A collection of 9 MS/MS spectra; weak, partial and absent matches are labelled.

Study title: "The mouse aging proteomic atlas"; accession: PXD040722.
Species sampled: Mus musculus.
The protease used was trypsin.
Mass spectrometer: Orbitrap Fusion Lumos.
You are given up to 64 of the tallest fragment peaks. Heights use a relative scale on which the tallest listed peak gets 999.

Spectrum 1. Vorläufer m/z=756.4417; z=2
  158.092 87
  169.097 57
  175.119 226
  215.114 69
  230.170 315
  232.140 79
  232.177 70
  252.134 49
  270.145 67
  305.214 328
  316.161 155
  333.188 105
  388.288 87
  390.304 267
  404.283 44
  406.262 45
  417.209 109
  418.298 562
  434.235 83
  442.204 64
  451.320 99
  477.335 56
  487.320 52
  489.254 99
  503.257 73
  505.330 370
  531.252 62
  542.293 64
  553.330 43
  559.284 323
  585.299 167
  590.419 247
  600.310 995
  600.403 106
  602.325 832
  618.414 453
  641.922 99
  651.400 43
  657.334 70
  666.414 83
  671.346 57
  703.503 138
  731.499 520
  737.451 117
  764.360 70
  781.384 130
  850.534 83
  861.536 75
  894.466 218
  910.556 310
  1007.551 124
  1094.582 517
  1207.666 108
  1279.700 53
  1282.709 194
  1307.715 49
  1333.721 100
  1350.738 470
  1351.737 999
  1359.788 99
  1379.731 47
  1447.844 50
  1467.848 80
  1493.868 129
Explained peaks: no assignments
Proposed peptide: unknown

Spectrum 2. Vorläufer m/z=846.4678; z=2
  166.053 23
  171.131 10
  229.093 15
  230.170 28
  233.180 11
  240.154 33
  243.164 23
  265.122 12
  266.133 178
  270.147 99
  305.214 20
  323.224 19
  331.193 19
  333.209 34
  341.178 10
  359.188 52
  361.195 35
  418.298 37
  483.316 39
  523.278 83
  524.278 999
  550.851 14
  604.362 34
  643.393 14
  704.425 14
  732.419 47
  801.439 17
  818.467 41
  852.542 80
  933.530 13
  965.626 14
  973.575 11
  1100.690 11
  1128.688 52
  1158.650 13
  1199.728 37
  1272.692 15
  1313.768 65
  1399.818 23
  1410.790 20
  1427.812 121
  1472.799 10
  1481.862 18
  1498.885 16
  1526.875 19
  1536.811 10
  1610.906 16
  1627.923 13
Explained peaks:
- y1, 166.05
- y2, 265.12
- b2, 852.54
- b3, 965.63
- b4, 1128.69
- b5, 1199.73
- b6, 1313.77
- b7, 1427.81
- b8, 1526.88
- b7-NH3, 1410.79
- a4, 1100.69
- a7, 1399.82
- a8, 1498.89
- intact tag, 305.21
Proposed peptide: [+304.2071]-K[+304.2071]DLYANNVM[+15.9949] (confidence 99%)
Modified residues: a TMTpro tag on the N-terminus, a TMTpro tag on K1 and oxidation on M9 | Protein: Actin, alpha skeletal muscle (Acta1, P68134) | Order not shown by the fragments: K1-D2

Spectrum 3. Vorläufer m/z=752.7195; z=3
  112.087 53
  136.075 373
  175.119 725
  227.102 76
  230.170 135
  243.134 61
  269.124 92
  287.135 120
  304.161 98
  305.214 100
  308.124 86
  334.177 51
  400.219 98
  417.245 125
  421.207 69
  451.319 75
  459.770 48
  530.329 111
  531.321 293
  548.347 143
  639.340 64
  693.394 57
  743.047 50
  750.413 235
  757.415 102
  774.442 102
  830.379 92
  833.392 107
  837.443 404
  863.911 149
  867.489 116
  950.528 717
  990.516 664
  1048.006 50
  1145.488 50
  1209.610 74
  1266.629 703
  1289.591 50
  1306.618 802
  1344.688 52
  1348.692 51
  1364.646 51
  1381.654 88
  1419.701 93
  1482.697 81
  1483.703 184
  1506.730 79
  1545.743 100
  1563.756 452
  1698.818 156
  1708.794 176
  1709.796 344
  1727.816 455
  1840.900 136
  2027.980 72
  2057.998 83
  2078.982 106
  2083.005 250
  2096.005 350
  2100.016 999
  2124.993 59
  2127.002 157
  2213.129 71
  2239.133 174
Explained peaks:
- y1, 175.12
- y2, 304.16
- y3, 417.25
- y4, 530.33
- y5, 693.39
- y6, 750.41
- y7, 837.44
- y8, 950.53
- y11, 1209.61
- y12, 1266.63
- y13, 1381.65
- y14, 1482.70
- y16, 1708.79
- b2, 548.35
- b4, 774.44
- b6, 990.52
- b10, 1306.62
- b11, 1419.70
- b12, 1506.73
- b13, 1563.76
- b14++, 863.91
- y2-NH3, 287.14
- y3-NH3, 400.22
- b2-NH3, 531.32
- b4-NH3, 757.42
- b10-NH3, 1289.59
- b13-H2O, 1545.74
- b14-NH3, 1709.80
- internal PE, 227.10
- internal IE, 243.13
- internal SGY, 308.12
- internal GYI, 334.18
- internal ISGY, 421.21
- imm R-NH3, 112.09
- imm Y, 136.08
- intact tag, 305.21
Proposed peptide: [+304.2071]-SRPETDGGSDISGYIIER (confidence 99%)
Modified residues: a TMTpro tag on the N-terminus | Protein: Titin (Ttn, A2ASS6) | Order not shown by the fragments: S1-R2, P3-E4, G8-D10

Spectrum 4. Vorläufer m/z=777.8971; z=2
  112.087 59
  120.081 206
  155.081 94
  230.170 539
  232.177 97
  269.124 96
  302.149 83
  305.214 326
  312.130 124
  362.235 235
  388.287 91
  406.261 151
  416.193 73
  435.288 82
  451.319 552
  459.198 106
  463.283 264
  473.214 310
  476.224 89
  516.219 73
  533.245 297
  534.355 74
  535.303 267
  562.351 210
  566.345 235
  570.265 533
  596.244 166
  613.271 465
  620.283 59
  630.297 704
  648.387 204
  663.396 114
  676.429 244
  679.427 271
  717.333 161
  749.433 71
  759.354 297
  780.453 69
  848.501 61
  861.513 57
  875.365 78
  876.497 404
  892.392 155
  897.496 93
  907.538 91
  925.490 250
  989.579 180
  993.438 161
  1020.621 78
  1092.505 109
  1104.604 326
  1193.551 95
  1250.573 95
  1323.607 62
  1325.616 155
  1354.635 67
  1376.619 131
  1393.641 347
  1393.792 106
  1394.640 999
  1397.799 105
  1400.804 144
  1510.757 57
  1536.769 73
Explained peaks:
- y4, 476.22
- y5, 533.25
- y6, 630.30
- y8, 892.39
- y9, 993.44
- y10, 1092.51
- y11, 1193.55
- b1, 362.24
- b2, 463.28
- b3, 562.35
- b4, 663.40
- b6, 925.49
- y3-NH3, 312.13
- y4-NH3, 459.20
- y5-NH3, 516.22
- y6-NH3, 613.27
- y7-H2O, 759.35
- y8-NH3, 875.37
- a2, 435.29
- a3, 534.36
- a6, 897.50
- internal FPG, 302.15
- imm R-NH3, 112.09
- imm F, 120.08
- intact tag, 305.21
Proposed peptide: [+304.2071]-GTVTDFPGFD[-18.0106]GR (confidence 85%)
Modified residues: a TMTpro tag on the N-terminus and dehydration on D10 | Protein: Annexin A5 (Anxa5, P48036) | Order not shown by the fragments: D5-F6, F9-R12

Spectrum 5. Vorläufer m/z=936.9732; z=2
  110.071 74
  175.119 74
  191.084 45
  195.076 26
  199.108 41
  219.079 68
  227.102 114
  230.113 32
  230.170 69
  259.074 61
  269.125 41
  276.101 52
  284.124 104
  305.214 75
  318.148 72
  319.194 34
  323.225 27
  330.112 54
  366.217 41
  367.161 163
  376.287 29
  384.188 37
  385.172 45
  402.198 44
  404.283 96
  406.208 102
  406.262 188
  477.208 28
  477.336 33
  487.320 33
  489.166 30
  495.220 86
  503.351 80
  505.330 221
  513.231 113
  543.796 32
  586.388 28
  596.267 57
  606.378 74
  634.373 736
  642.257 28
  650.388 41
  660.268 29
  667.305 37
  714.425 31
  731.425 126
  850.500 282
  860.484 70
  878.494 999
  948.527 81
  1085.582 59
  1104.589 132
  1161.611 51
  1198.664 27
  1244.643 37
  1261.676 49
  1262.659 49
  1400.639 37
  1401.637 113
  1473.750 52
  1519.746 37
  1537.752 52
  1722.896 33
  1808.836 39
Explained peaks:
- b1, 406.26
- b2, 505.33
- b3, 634.37
- b4, 731.43
- b5, 878.49
- b7, 1104.59
- b8, 1161.61
- b9, 1262.66
- b11, 1537.75
- b2-H2O, 487.32
- b5-H2O, 860.48
- b9-H2O, 1244.64
- b11-CH4SO, 1473.75
- b11-H2O, 1519.75
- a2, 477.34
- a3, 606.38
- a5, 850.50
- internal M[+15.9949]A-CO, 191.08
- internal EP-CO, 199.11
- internal M[+15.9949]A, 219.08
- internal EP, 227.10
- internal TQ, 230.11
- internal QM[+15.9949], 276.10
- internal PEG, 284.12
- internal M[+15.9949]AV, 318.15
- internal PEGT, 385.17
- internal PEGTQ, 513.23
- internal PEGTQM[+15.9949], 660.27
- intact tag, 305.21
Proposed peptide: [+304.2071]-TVEPFPEGTQM[+15.9949]AVF (confidence 99%)
Modified residues: a TMTpro tag on the N-terminus and oxidation on M11 | Protein: Mitochondrial peptide methionine sulfoxide reductase (Msra, Q9D6Y7) | Order not shown by the fragments: P6-E7, Q10-M11, A12-F14

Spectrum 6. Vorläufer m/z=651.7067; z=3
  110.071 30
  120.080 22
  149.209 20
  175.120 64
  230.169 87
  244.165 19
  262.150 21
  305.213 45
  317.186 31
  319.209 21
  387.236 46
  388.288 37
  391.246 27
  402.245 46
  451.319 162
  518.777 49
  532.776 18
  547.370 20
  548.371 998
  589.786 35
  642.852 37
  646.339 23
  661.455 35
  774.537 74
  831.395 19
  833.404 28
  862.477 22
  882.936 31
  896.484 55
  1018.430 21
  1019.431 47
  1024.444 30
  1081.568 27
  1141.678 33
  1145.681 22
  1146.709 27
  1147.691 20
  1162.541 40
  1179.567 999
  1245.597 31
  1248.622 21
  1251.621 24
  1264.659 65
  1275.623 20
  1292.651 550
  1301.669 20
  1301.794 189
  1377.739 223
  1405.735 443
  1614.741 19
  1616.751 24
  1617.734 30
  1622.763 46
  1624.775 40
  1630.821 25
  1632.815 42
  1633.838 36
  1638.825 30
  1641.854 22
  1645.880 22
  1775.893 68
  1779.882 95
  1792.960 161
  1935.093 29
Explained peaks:
- y1, 451.32
- y2, 548.37
- y3, 661.46
- y4, 774.54
- b3++, 317.19
- b6++, 532.78
- b7, 1179.57
- b8, 1292.65
- b9, 1405.74
- b7-NH3, 1162.54
- b8-NH3, 1275.62
- a8, 1264.66
- a9, 1377.74
- intact tag, 305.21
Proposed peptide: [+304.2071]-GRDW[+31.9898]NVDLIPK[+304.2071] (confidence 85%)
Modified residues: a TMTpro tag on the N-terminus, dioxidation on W4 and a TMTpro tag on K11 | Order not shown by the fragments: G1-D3, W4-V6

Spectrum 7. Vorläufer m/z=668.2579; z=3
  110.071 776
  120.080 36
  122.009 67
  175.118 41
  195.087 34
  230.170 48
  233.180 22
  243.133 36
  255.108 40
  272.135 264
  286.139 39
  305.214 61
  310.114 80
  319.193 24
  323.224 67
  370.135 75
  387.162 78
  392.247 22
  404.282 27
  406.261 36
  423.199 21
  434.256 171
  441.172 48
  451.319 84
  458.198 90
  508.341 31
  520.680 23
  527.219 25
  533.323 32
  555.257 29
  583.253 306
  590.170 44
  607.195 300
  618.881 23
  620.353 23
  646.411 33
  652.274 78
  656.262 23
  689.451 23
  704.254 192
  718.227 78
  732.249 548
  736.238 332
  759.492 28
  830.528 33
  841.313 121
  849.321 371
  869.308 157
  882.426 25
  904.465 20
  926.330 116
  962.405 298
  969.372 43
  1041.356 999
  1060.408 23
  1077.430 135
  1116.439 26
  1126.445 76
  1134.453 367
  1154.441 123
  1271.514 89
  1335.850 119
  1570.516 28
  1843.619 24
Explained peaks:
- y1, 175.12
- y2, 272.14
- y3, 387.16
- y4, 458.20
- y5, 607.20
- y6, 736.24
- y7, 849.32
- y8, 962.41
- y9, 1077.43
- y10, 1134.45
- y11, 1271.51
- b1, 434.26
- b2, 583.25
- b3, 732.25
- b4, 869.31
- b5, 926.33
- b6, 1041.36
- b7, 1154.44
- y2-NH3, 255.11
- y3-NH3, 370.14
- y4-NH3, 441.17
- y5-NH3, 590.17
- y6-H2O, 718.23
- y9-NH3, 1060.41
- y10-H2O, 1116.44
- a1, 406.26
- a2, 555.26
- a3, 704.25
- a4, 841.31
- a7, 1126.45
- internal HG, 195.09
- internal LE, 243.13
- internal GDL, 286.14
- internal HGD, 310.11
- internal HGDL, 423.20
- imm H, 110.07
- intact tag, 305.21
Proposed peptide: [+304.2071]-EC[+45.9877]C[+45.9877]HGDLLEC[+45.9877]ADD[-18.0106]R (confidence 40%)

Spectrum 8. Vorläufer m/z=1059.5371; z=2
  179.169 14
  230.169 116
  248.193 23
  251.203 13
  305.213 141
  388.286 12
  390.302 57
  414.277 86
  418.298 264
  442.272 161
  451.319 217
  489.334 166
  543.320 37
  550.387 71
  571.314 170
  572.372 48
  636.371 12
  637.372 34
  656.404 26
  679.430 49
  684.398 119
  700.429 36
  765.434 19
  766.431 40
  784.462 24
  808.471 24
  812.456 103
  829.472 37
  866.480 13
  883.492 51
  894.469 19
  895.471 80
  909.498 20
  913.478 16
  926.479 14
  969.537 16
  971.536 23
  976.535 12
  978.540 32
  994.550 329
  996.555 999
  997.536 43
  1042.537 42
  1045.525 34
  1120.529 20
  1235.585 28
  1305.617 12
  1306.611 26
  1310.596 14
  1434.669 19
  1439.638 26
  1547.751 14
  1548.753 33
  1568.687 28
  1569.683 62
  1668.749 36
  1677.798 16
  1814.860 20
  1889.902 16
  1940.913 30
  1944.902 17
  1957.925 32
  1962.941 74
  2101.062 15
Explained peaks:
- y1, 451.32
- y2, 550.39
- y3, 679.43
- y4, 808.47
- y5, 971.54
- y6, 1120.53
- y8, 1305.62
- b1, 442.27
- b2, 571.31
- b3, 684.40
- b4, 812.46
- b5, 883.49
- b6, 997.54
- a1, 414.28
- a2, 543.32
- a3, 656.40
- a4, 784.46
- a6, 969.54
- intact tag, 305.21
- y8 13C, 1306.61
Proposed peptide: [+304.2071]-HELQANC[+45.9877]YEEVK[+304.2071] selected as M+1 (confidence 90%)
Protein: Cofilin-1 (Cfl1, P18760)

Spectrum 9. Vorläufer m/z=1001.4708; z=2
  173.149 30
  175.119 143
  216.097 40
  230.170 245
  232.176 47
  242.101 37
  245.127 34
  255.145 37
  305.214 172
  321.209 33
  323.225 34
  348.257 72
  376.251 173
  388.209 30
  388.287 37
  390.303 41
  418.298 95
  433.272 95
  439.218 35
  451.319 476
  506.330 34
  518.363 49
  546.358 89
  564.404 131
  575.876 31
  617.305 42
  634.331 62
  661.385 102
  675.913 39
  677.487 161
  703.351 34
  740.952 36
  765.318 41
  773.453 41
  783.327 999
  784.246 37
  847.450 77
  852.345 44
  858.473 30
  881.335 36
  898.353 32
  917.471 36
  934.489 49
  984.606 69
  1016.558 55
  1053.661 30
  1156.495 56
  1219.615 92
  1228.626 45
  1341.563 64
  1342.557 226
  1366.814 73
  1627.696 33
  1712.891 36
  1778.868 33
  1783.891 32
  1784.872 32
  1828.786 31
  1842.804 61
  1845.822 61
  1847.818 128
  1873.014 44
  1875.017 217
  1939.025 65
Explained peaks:
- y1, 175.12
- y5, 634.33
- y6, 783.33
- y7, 898.35
- y12, 1341.56
- b1, 376.25
- b2, 433.27
- b3, 546.36
- b4, 661.39
- b6, 847.45
- b7, 934.49
- b10, 1219.62
- y5-NH3, 617.31
- y6-H2O, 765.32
- y7-NH3, 881.34
- a1, 348.26
- a3, 518.36
- intact tag, 305.21
Proposed peptide: [+304.2071]-AGIDGESIGN[+0.9840]C[+45.9877]PFSQR (confidence 90%)
Protein: Chloride intracellular channel protein 5 (Clic5, Q8BXK9)